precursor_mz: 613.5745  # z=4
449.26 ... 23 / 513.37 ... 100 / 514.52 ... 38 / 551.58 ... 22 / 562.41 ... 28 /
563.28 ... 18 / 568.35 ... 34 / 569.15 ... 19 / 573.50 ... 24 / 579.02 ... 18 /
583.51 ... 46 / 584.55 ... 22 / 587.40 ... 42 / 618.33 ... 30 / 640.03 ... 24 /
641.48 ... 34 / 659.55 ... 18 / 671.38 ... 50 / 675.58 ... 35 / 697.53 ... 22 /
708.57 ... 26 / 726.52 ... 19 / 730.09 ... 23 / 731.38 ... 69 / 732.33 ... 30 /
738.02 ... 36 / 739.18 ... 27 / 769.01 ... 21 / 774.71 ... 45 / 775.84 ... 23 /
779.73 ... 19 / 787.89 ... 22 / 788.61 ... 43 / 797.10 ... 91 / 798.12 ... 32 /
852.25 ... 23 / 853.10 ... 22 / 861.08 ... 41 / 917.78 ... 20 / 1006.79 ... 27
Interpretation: KAAM(ox)EALQS(fo)QALHATSQQPLRK
Match confidence: 0.90
PTMs: oxidation on M4 and formylation on S9 | Chemical formula: C103H175N33O34S | Precursor error: -0.4 ppm | Explained intensity: 46% | Backbone bonds with an ion: 8 of 21 | Protein match: Septin-8 (Septin8, B0BNF1) | Stretches of unproven order: K1-A6, S9-Q10, H13-Q17, P19-K22
Peak annotations:
449.26 ... 23 = none / 513.37 ... 100 = y4 / 514.52 ... 38 = y4 M+1 / 551.58 ... 22 = none / 562.41 ... 28 = none /
563.28 ... 18 = none / 568.35 ... 34 = none / 569.15 ... 19 = none / 573.50 ... 24 = none / 579.02 ... 18 = none /
583.51 ... 46 = y10++ / 584.55 ... 22 = none / 587.40 ... 42 = b11++ / 618.33 ... 30 = b6 / 640.03 ... 24 = y11++ /
641.48 ... 34 = y5 / 659.55 ... 18 = none / 671.38 ... 50 = none / 675.58 ... 35 = y12++ / 697.53 ... 22 = none /
708.57 ... 26 = none / 726.52 ... 19 = none / 730.09 ... 23 = none / 731.38 ... 69 = b7 / 732.33 ... 30 = b7 M+1 /
738.02 ... 36 = none / 739.18 ... 27 = none / 769.01 ... 21 = none / 774.71 ... 45 = none / 775.84 ... 23 = none /
779.73 ... 19 = none / 787.89 ... 22 = none / 788.61 ... 43 = none / 797.10 ... 91 = y14++ / 798.12 ... 32 = none /
852.25 ... 23 = none / 853.10 ... 22 = none / 861.08 ... 41 = y15++ / 917.78 ... 20 = y16++ / 1006.79 ... 27 = none

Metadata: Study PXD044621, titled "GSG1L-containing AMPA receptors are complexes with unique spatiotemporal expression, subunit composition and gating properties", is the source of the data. organism=Rattus norvegicus. Sample details: material: brain membranes; extract: affinity purified protein complexes, in-gel tryptic digest. Digestion of the proteins employed trypsin. The measurements were made on LTQ Orbitrap Elite. Expect fragment mass errors of up to 0.5 m/z.